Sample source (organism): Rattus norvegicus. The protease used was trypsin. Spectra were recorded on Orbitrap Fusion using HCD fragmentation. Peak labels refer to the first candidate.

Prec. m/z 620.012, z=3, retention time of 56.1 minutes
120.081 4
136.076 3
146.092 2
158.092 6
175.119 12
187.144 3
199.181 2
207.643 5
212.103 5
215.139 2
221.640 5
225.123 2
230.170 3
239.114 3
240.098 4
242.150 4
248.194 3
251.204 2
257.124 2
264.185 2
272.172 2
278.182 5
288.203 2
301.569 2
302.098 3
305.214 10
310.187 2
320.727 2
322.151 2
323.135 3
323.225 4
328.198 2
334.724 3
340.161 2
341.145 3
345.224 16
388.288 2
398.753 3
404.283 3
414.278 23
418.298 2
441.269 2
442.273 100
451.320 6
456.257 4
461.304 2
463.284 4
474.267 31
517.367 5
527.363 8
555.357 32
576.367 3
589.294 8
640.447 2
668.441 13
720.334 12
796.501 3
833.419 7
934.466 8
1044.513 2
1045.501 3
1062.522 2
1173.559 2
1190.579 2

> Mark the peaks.
175.119 y1 +R | 288.203 y2 +L | 345.224 y3 +G | 474.267 y4 +E | 589.294 y5 +D | 720.334 y6 +M | 833.419 y7 +L | 934.466 y8 +T | 1062.522 y9 +Q | 1190.579 y10 +Q | 442.273 b1 +[TMTpro]-H | 221.640 b1²⁺ | 555.357 b2 +I | 278.182 b2²⁺ | 668.441 b3 +L | 334.724 b3²⁺ | 796.501 b4 +Q | 398.753 b4²⁺ | 158.092 y1-NH3 | 328.198 y3-NH3 | 456.257 y4-H2O | 1044.513 y9-H2O | 1045.501 y9-NH3 | 1173.559 y10-NH3 | 414.278 a1 | 527.363 a2 | 640.447 a3 | 187.144 internal TL-CO | 215.139 internal TL | 242.150 internal LQ | 257.124 internal QQ | 302.098 internal DEG | 305.214 tag ion

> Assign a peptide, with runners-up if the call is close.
{"[TMTpro]-HILQQTLMDEGLR": "confident, 99%"}

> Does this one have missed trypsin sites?
No.

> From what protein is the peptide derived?
Ngfi-A binding protein 2, isoform CRA_a (Nab2, A6HQW5), residues 453 to 465.

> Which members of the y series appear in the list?
y1, y2, y3, y4, y5, y6, y7, y8, y9 and y10.